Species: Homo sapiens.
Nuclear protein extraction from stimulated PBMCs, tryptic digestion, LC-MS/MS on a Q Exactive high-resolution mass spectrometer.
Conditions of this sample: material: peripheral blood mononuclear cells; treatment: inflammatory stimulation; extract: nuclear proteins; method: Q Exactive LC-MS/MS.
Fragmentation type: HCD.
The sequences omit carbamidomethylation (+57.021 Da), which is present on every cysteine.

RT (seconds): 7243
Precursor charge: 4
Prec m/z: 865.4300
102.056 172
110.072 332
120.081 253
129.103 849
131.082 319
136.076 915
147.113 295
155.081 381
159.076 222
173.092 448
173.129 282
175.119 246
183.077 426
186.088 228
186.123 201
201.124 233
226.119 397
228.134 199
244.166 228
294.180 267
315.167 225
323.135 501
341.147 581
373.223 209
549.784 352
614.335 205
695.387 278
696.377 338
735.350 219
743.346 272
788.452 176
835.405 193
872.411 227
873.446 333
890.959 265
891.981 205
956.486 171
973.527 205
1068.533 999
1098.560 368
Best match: EAGTYSLNVTYGGHQVPGSPFKVPVHDVTDASK with an M+1 precursor - very low; EAGTYSLN[Deamidated]VTYGGHQVPGSPFKVPVHDVTDASK - very low; EAGTYSLNVTYGGHQ[Deamidated]VPGSPFKVPVHDVTDASK - very low
Precursor neutral mass: 3457.691 Da (M+1 peak)
Peak identities, assuming the first: 102.056 (a(1)), 110.072 (H immonium), 120.081 (F immonium), 129.103 (y(1)-H2O), 136.076 (Y immonium), 147.113 (y(1)), 173.092 (a(2)), 183.077 (b(2)-H2O), 315.167 (int. SLN), 341.147 (b(4)-H2O), 373.223 (int. PFK), 735.350 (y(7)), 872.411 (y(8)), 890.959 (y(17)++), 1068.533 (y(10))